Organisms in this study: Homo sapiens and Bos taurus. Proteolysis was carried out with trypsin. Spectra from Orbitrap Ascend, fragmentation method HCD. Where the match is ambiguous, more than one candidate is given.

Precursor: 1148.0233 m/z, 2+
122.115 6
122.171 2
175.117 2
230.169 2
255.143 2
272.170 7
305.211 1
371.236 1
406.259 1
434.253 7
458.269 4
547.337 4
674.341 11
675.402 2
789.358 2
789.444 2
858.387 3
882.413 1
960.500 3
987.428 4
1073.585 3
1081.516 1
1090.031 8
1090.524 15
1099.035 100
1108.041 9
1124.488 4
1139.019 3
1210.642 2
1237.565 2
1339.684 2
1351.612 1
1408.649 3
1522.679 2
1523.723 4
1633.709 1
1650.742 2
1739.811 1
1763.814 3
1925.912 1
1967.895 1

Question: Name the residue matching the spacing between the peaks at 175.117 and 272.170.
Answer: The residue mass of proline (P) is 97.053, which matches the gap of 97.053.

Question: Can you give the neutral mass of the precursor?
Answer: Subtract 1.00728 from the m/z and multiply the result by 2: 2294.032 Da.

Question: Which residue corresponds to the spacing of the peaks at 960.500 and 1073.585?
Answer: The difference is 113.085, which corresponds to leucine or isoleucine (L/I), residue mass 113.084.

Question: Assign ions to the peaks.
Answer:
175.117,y1 +R
272.170,y2 +P
371.236,y3 +V
458.269,y4 +S
674.341,y6 +SE
434.253,b1 +(+304.21)-E
547.337,b2 +I
789.444,b4 +QN
960.500,b6 +GN
1073.585,b7 +L
1210.642,b8 +H
1339.684,b9 +E
255.143,y2-NH3
858.387,y8-H3PO4
987.428,y9-H3PO4
1124.488,y10-H3PO4
1237.565,y11-H3PO4
1351.612,y12-H3PO4
1522.679,y14-H3PO4
1650.742,y15-H3PO4
1763.814,y16-H3PO4
882.413,y16-H3PO4 2+
1523.723,b11-H3PO4
1739.811,b13-H3PO4
1925.912,b15-H3PO4
406.259,a1
1099.035,prec-H3PO4 2+
1139.019,prec-H2O 2+
305.211,whole tag

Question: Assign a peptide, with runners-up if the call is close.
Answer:
  (+304.21)-EIQNGNLHES(+79.97)DSESVPR | 99%

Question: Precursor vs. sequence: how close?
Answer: Computed m/z 1148.0323, giving -7.9 ppm error.

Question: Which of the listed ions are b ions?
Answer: b1, b2, b4, b6, b7, b8 and b9.